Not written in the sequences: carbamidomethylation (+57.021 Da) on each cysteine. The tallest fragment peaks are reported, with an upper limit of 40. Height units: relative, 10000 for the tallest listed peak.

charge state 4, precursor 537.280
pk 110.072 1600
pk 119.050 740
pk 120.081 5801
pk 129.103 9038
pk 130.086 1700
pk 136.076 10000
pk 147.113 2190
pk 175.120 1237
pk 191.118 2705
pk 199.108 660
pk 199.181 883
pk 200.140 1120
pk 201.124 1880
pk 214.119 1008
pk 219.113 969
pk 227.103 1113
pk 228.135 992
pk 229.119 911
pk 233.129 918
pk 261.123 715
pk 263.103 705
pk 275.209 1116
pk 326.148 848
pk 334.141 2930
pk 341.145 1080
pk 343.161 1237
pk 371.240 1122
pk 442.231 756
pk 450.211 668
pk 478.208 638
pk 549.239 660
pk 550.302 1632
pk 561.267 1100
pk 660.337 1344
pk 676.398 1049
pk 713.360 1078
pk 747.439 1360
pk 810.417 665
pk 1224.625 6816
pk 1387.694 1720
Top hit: AFDLNVVYPENHAASTAAKK [very high]
Modifications: none | Molecular formula: C96H148N26O30 | Calculated mass: 2145.0855 Da | Bond coverage: 10 of 19 | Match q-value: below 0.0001 | Measured neutral mass: 2145.091 Da
Assigned peaks: 136.076 -> immonium Y | 129.103 -> y1-H2O | 1224.625 -> y12 | 120.081 -> immonium F | 334.141 -> b3 | 191.118 -> a2 | 147.113 -> y1 | 201.124 -> internal DL-CO | 1387.694 -> y13 | 130.086 -> y1-NH3 | 110.072 -> immonium H | 747.439 -> y8 | 660.337 -> b6 | 343.161 -> internal DLN | 200.140 -> internal AK | 275.209 -> y2 | 227.103 -> internal PE | 561.267 -> b5 | 341.145 -> internal PEN | 676.398 -> y7 | 214.119 -> internal NV | 228.135 -> internal LN | 219.113 -> b2 | 233.129 -> internal YP-CO | 229.119 -> internal DL | 442.231 -> internal DLNV | 261.123 -> internal YP | 263.103 -> internal FD | 199.108 -> internal PE-CO | 549.239 -> internal PENHA | 478.208 -> internal PENH

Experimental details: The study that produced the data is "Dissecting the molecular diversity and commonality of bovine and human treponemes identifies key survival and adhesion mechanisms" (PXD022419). The sample: material: cell pellet. enzyme=trypsin. Analysis was carried out on Q Exactive.